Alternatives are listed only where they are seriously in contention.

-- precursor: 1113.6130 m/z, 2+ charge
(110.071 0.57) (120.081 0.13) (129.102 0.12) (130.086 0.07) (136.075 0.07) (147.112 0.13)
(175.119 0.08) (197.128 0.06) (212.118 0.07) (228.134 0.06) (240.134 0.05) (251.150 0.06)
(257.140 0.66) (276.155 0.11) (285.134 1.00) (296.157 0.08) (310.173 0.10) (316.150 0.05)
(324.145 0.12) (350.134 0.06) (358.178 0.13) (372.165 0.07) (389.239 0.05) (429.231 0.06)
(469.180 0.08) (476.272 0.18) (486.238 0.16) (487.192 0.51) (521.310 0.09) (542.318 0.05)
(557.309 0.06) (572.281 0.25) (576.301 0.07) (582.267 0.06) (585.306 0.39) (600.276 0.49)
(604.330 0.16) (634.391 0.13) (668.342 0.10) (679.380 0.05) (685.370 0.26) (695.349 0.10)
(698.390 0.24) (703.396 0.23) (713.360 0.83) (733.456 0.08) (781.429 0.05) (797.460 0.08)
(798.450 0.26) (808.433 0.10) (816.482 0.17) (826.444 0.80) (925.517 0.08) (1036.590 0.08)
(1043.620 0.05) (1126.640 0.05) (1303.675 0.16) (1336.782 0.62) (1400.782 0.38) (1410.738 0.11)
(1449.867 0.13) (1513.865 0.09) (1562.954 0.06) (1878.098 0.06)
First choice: HFSDILLPLM(ox)QVIVQSIEK
Match confidence: 99%
Chemical formula: C102H168N24O29S | Intensity explained: 85% | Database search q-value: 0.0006 | Observed mass: 2225.211 Da
Ion assignments: 110.071 is immonium H, 120.081 is immonium F, 129.102 is y(1)-H2O, 130.086 is y(1)-NH3, 147.112 is y(1), 228.134 is int(QV), 257.140 is a(2), 276.155 is y(2), 285.134 is b(2), 316.150 is int(SDI), 350.134 is int(FSD), 358.178 is int(PLM(ox)), 372.165 is b(3), 389.239 is y(3), 429.231 is int(SDIL), 469.180 is b(4)-H2O, 476.272 is y(4), 486.238 is int(PLM(ox)Q), 487.192 is b(4), 572.281 is a(5), 582.267 is b(5)-H2O, 585.306 is int(PLM(ox)QV), 600.276 is b(5), 604.330 is y(5), 685.370 is a(6), 695.349 is b(6)-H2O, 698.390 is int(PLM(ox)QVI), 703.396 is y(6), 713.360 is b(6), 798.450 is a(7), 808.433 is b(7)-H2O, 816.482 is y(7), 826.444 is b(7), 1036.590 is b(9), 1126.640 is y(10)-CH4SO, 1336.782 is y(12)-CH4SO, 1400.782 is y(12), 1410.738 is b(12), 1449.867 is y(13)-CH4SO, 1513.865 is y(13), 1562.954 is y(14)-CH4SO, 1878.098 is y(17)-CH4SO

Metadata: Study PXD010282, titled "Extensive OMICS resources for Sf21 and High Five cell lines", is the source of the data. The study covers Spodoptera frugiperda and Trichoplusia ni. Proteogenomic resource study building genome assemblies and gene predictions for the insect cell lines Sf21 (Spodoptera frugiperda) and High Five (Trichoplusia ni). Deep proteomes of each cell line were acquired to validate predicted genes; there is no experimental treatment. Sample details: strain: Sf21; material: cells; extract: tryptic peptides, high pH reversed-phase prefractionated; method: MaxQuant Andromeda peak list, HCD FTMS. Proteolysis: trypsin. The peak lists were processed by MaxQuant, which moves fragments of known charge to their 1+ m/z.